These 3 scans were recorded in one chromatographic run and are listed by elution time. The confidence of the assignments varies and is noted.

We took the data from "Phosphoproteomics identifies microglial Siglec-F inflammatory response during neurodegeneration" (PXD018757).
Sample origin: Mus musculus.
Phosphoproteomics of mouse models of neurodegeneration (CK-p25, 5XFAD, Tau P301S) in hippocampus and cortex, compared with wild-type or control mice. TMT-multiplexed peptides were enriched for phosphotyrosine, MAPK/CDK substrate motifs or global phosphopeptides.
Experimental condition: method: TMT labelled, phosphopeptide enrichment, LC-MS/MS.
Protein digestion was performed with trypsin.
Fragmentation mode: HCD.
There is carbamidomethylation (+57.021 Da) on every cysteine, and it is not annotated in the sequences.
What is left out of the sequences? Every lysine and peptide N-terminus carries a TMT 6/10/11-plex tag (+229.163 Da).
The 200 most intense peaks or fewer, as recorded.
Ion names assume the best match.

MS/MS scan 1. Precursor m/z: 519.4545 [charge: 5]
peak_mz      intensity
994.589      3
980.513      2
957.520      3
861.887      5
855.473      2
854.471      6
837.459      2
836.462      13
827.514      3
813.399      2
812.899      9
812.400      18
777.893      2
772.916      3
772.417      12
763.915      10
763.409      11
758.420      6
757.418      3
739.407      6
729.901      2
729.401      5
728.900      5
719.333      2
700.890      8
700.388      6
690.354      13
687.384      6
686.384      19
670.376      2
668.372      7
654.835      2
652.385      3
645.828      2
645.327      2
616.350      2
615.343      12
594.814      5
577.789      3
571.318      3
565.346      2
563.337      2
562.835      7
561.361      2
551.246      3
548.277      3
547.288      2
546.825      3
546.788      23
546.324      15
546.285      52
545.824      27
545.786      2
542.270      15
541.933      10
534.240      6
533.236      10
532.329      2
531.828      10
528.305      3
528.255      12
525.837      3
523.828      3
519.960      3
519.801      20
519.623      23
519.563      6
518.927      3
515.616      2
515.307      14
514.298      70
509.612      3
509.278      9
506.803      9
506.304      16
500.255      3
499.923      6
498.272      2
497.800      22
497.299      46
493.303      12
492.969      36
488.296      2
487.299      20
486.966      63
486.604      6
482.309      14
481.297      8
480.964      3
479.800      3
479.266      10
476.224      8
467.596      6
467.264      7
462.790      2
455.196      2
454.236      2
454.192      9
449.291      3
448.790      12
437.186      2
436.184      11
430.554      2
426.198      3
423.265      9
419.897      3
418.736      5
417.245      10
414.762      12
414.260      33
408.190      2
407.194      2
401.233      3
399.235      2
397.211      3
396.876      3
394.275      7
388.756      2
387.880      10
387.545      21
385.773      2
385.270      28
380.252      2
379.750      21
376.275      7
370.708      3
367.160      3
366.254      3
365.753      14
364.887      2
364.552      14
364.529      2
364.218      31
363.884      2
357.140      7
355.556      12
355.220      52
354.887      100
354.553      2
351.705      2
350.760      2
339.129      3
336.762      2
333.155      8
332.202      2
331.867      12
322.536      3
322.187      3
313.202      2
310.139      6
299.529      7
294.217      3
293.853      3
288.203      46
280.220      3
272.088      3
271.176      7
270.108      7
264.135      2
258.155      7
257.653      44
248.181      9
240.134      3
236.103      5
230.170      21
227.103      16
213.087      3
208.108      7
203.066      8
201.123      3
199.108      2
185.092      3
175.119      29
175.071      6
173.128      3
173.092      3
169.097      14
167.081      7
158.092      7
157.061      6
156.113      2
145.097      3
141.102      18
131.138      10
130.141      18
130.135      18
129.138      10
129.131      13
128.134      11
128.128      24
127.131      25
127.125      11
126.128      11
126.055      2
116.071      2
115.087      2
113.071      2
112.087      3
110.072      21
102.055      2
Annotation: 175.119 = y1, 288.203 = y2, 417.245 = y3, 514.298 = y4, 257.653 = y4++, 615.343 = y5, 686.384 = y6, 757.418 = y7, 854.471 = y8, 401.233 = b2, 379.750 = b3++, 158.092 = y1-NH3, 271.176 = y2-NH3, 399.235 = y3-H2O, 668.372 = y6-H2O, 739.407 = y7-H2O, 836.462 = y8-H2O, 418.736 = y8-H2O++, 980.513 = y10-H2O, 548.277 = y11-H2O++, 645.327 = y13-H2O++, 827.514 = b4-H3PO4, 414.260 = b4-H3PO4++, 462.790 = b5-H3PO4++, 546.285 = b6-H3PO4++, 594.814 = b7-H3PO4++, 777.893 = b11-H3PO4++, 861.887 = b12-NH3++, 240.134 = internal PAA, 270.108 = internal PDG, 310.139 = internal PPD, 357.140 = internal PDGS, 367.160 = internal PPDG, 407.194 = internal PPPD, 454.192 = internal PPDGS, 551.246 = internal PPPDGS, 102.055 = imm(E), 112.087 = imm(R-NH3), 230.170 = cleaved tag, 126.128 = reporter, 127.125 = reporter, 127.131 = reporter, 128.128 = reporter, 128.134 = reporter, 129.131 = reporter, 129.138 = reporter, 130.135 = reporter, 130.141 = reporter, 131.138 = reporter, 258.155 = y4++ M+1, 380.252 = b3++ M+1, 414.762 = b4-H3PO4++ M+1, 455.196 = internal PPDGS M+1, 546.788 = b6-H3PO4++ M+1, 547.288 = b6-H3PO4++ M+2, 616.350 = y5 M+1, 645.828 = y13-H2O++ M+1, 687.384 = y6 M+1, 837.459 = y8-H2O M+1, 855.473 = y8 M+1
Proposed sequence: GNKS(ph)PS(ph)PPPDGSPAATPEIR, 0.75; else GNKS(ph)PSPPPDGS(ph)PAATPEIR, 0.15; else GNKSPS(ph)PPPDGS(ph)PAATPEIR, 0.10
Positional isomers that this scan does not fully resolve.

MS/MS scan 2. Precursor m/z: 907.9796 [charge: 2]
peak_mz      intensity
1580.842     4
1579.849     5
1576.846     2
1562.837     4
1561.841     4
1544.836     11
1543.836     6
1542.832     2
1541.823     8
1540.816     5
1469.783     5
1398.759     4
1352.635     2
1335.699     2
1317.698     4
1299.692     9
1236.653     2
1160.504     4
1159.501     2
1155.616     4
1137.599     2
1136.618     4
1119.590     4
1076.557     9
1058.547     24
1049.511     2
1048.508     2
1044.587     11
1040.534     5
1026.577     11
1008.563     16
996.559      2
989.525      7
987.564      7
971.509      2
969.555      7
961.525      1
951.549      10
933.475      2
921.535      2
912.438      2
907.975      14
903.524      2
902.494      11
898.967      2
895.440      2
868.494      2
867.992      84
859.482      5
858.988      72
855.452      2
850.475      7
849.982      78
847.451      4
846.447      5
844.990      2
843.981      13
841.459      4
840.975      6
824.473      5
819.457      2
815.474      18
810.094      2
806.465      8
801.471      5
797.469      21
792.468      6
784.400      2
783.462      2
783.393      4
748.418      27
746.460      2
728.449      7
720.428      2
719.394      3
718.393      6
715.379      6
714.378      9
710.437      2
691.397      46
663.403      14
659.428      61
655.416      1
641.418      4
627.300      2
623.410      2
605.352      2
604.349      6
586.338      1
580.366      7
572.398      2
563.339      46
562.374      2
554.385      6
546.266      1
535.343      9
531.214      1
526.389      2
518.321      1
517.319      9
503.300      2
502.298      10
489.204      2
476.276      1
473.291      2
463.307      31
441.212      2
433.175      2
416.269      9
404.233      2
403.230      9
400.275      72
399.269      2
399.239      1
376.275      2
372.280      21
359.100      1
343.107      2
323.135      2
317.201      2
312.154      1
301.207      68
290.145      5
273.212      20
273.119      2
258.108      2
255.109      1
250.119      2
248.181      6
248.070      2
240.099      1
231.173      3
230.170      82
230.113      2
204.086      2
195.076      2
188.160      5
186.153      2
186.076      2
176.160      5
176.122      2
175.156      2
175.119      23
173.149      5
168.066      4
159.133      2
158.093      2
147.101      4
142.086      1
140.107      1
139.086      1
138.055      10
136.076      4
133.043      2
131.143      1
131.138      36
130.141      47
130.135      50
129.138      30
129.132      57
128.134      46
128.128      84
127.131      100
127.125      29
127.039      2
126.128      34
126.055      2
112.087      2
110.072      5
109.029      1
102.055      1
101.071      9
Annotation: 463.307 = y2, 562.374 = y3, 659.428 = y4, 301.207 = b1, 400.275 = b2, 563.339 = b3, 691.397 = b4, 748.418 = b5, 902.494 = b7, 989.525 = b8, 1352.635 = b11, 855.452 = b12++, 641.418 = y4-H2O, 728.449 = y5-H3PO4, 895.440 = y6-H2O, 969.555 = y8-H3PO4, 1026.577 = y9-H3PO4, 1317.698 = y11-H3PO4, 971.509 = b8-H2O, 1058.547 = b9-H3PO4, 806.465 = b12-H3PO4++, 846.447 = b12-H2O++, 273.212 = a1, 372.280 = a2, 535.343 = a3, 663.403 = a4, 720.428 = a5, 961.525 = a8, 858.988 = prec-H3PO4++, 898.967 = prec-H2O++, 907.975 = prec++, 554.385 = internal PVK, 101.071 = imm(Q), 136.076 = imm(Y), 230.170 = cleaved tag, 126.128 = reporter, 127.125 = reporter, 127.131 = reporter, 128.128 = reporter, 128.134 = reporter, 129.132 = reporter, 129.138 = reporter, 130.135 = reporter, 130.141 = reporter, 131.138 = reporter, 131.143 = reporter, 231.173 = cleaved tag M+1, 859.482 = prec-H3PO4++ M+1
Proposed sequence: AVYQGPGSS(ph)PVKS, 0.98
Precursor mass error: +3.6 ppm
Matched intensity: 65%

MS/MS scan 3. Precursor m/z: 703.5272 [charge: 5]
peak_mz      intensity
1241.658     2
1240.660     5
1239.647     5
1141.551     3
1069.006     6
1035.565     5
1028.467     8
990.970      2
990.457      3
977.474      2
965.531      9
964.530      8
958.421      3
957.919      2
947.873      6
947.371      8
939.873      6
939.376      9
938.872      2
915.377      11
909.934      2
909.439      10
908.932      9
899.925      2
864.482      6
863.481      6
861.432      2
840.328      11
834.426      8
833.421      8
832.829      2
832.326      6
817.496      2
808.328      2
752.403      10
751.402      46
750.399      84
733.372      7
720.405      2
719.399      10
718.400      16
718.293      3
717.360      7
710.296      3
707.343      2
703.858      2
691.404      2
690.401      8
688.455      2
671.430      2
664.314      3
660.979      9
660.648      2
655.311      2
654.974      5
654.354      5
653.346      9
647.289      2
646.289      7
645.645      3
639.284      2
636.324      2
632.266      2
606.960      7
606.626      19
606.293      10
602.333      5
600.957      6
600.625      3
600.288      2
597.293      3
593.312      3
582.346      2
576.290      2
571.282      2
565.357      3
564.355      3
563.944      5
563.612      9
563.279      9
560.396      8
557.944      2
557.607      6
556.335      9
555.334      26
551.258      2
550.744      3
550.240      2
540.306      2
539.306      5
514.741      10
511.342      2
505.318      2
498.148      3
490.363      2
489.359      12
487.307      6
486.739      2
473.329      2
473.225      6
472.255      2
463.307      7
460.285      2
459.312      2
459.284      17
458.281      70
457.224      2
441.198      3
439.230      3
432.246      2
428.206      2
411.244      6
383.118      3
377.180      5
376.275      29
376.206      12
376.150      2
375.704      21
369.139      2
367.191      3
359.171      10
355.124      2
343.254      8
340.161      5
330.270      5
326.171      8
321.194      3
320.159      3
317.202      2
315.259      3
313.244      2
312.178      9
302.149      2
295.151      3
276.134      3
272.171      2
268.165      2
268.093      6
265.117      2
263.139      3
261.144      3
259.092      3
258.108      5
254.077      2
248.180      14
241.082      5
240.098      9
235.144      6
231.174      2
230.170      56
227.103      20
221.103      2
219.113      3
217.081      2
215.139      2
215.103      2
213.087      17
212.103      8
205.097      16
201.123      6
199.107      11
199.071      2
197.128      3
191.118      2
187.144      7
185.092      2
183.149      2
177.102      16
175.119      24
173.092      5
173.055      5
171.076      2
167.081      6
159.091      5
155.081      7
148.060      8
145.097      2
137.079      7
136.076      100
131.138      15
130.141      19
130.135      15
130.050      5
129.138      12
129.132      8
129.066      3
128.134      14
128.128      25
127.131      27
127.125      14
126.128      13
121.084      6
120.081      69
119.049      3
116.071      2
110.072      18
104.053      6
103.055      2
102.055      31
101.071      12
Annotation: 175.119 = y1, 312.178 = y2, 411.244 = y3, 539.306 = y4, 653.346 = y5, 750.399 = y6, 375.704 = y6++, 863.481 = y7, 432.246 = y7++, 964.530 = y8, 1035.565 = y9, 1239.647 = y11, 343.254 = b1, 458.281 = b2, 555.334 = b3, 718.400 = b4, 833.421 = b5, 295.151 = y2-NH3, 636.324 = y5-NH3, 733.372 = y6-NH3, 367.191 = y6-NH3++, 957.919 = b12-H2O++, 315.259 = a1, 690.401 = a4, 145.097 = internal AT-CO, 155.081 = internal AT-H2O, 173.092 = internal AT, 177.102 = internal GF-CO, 185.092 = internal DP-CO, 187.144 = internal TL-CO, 191.118 = internal FA-CO, 197.128 = internal TL-H2O, 199.071 = internal SE-H2O, 205.097 = internal GF, 212.103 = internal PN, 213.087 = internal DP, 215.139 = internal TL, 217.081 = internal SE, 219.113 = internal FA, 276.134 = internal GFA, 302.149 = internal FAT-H2O, 320.159 = internal FAT, 340.161 = internal PNQ, 376.150 = internal DPY, 377.180 = internal GFAT, 439.230 = internal PNQV, 459.312 = internal KE-CO, 487.307 = internal KE, 576.290 = internal PNQVH, 602.333 = internal DKE, 717.360 = internal EDDK, 101.071 = imm(Q), 102.055 = imm(E), 110.072 = imm(H), 120.081 = imm(F), 136.076 = imm(Y), 230.170 = cleaved tag, 126.128 = reporter, 127.125 = reporter, 127.131 = reporter, 128.128 = reporter, 128.134 = reporter, 129.132 = reporter, 129.138 = reporter, 130.135 = reporter, 130.141 = reporter, 131.138 = reporter, 121.084 = imm(F) M+1, 137.079 = imm(Y) M+1, 231.174 = cleaved tag M+1, 376.206 = y6++ M+1, 459.284 = b2 M+1, 460.285 = b2 M+2, 540.306 = y4 M+1, 556.335 = b3 M+1, 654.354 = y5 M+1, 691.404 = a4 M+1, 719.399 = b4 M+1, 720.405 = b4 M+2, 751.402 = y6 M+1, 752.403 = y6 M+2, 834.426 = b5 M+1, 864.482 = y7 M+1, 958.421 = b12-H2O++ M+1, 965.531 = y8 M+1, 1240.660 = y11 M+1, 1241.658 = y11 M+2
Proposed sequence: LDPYDS(ph)SEDDKEY(ph)VGFATLPNQVHR, 0.40; else LDPYDS(ph)S(ph)EDDKEYVGFATLPNQVHR, 0.30; else LDPYDSS(ph)EDDKEY(ph)VGFATLPNQVHR, 0.30
Positional isomers that this scan does not fully resolve.